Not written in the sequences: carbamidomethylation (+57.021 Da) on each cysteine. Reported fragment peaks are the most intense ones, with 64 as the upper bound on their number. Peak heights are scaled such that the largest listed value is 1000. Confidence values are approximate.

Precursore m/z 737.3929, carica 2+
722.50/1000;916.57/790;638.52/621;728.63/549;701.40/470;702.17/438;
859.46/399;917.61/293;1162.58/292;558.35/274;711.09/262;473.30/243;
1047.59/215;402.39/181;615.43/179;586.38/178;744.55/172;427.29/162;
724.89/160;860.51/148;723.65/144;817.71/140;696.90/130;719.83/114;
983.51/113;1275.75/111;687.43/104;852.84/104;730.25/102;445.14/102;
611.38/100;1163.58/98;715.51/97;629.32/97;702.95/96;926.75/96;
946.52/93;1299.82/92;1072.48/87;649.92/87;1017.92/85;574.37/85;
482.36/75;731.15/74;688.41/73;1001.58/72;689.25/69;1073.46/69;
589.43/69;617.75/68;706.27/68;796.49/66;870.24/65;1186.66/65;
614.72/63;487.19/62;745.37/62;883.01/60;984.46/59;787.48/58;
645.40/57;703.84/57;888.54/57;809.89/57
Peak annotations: y3 (402.39), y4 (473.30), y5 (586.38), y6 (687.43), y7 (744.55), y8 (859.46), y9 (916.57), y10 (1047.59), y11 (1162.58), y12 (1275.75), y12^2 (638.52), b4 (427.29), b5 (558.35), b6 (615.43), b7 (730.25), b8 (787.48), b9 (888.54), b10 (1001.58), b11 (1072.48), b12 (1186.66), b13 (1299.82), b10-H2O (983.51), precursor-H2O^2 (728.63), y7 M+1 (745.37), y8 M+1 (860.51), y9 M+1 (917.61), b11 M+1 (1073.46), y11 M+1 (1163.58)
Sequence: VVLDMGN(deam)GTLANLR
Confidence: near certain, 98%
Modified residues: deamidation on N7; Molecular formula: C62H108N18O21S; Theoretical neutral mass: 1472.7657 Da; Share of listed intensity explained: 54%; Observed mass: 1472.771 Da; Order taken from the database: none

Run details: Organism: Eubacterium limosum. Cells lysed (RIPA, urea/thiourea), TCA precipitated, reduced, alkylated, trypsin digested; online 2D LC (high-pH C18 in 8 fractions, then low-pH C18) on Orbitrap Fusion, data-dependent MS/MS. Conditions of this sample: strain: ATCC 8486; genome: CP019962.1; material: cells; treatment: gamma-butyrobetaine as growth substrate; dose: 50 mM; medium: defined anaerobic low salt medium. Protease for the digest: trypsin. Tandem mass spectra were obtained on Orbitrap Fusion. MS2 resolution: low (0.5 m/z tolerance).